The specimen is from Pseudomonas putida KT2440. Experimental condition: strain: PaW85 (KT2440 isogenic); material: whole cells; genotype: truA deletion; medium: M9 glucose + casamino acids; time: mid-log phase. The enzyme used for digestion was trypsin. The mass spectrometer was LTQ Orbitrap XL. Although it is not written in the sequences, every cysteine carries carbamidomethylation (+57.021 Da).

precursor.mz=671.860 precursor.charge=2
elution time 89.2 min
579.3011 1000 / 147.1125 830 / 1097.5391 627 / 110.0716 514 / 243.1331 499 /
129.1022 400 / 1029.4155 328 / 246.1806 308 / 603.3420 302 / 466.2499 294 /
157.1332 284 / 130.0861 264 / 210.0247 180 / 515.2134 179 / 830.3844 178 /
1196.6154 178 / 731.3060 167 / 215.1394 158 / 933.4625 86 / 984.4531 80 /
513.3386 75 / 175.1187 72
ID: EAAMRGDVPGLVK
Match probability: 90%
PTMs: none; Calculated mass: 1341.7075 Da; Backbone bonds with an ion: 5 of 12; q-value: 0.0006; Protein: Small ribosomal subunit protein uS14 (rpsN, A0A1Q9QZV5); Species: Pseudomonas putida; Observed mass: 1341.705 Da
Explained peaks: [(147.1125, "y1"), (246.1806, "y2"), (513.3386, "y5"), (731.3060, "b7"), (830.3844, "b8"), (984.4531, "b10"), (1097.5391, "b11"), (1196.6154, "b12"), (129.1022, "y1-H2O"), (130.0861, "y1-NH3")]